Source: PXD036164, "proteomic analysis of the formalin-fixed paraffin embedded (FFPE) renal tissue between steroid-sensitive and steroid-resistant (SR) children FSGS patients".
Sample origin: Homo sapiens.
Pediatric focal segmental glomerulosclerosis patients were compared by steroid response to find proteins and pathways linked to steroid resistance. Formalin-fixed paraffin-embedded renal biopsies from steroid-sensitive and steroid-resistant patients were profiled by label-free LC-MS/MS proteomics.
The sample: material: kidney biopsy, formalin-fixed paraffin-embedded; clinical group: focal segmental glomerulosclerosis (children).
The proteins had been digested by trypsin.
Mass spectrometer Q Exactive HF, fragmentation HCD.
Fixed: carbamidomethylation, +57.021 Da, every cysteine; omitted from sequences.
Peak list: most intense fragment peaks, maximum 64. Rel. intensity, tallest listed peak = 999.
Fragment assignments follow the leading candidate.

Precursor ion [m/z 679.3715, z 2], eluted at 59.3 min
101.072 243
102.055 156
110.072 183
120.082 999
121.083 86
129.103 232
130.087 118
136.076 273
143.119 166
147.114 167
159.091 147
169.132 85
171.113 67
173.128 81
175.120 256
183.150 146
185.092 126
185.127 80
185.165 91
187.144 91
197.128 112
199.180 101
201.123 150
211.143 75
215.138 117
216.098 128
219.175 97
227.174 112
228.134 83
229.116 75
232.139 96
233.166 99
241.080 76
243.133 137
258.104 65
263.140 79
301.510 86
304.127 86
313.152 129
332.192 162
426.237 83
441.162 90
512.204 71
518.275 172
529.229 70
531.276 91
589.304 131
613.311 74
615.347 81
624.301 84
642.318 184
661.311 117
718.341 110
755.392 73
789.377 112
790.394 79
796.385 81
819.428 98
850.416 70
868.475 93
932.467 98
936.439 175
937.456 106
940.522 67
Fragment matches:
ion	m/z
y1	175.120
y2	232.139
y8	819.428
b2	185.092
b3	313.152
b4	426.237
immonium Q	101.072
Peptide candidates: {"[+27.9949]-GVQILM[+15.9949]QAAGLGR": "tentative, 40%", "something else": "tentative, 60%"}
Precursor neutral mass: 1356.728 Da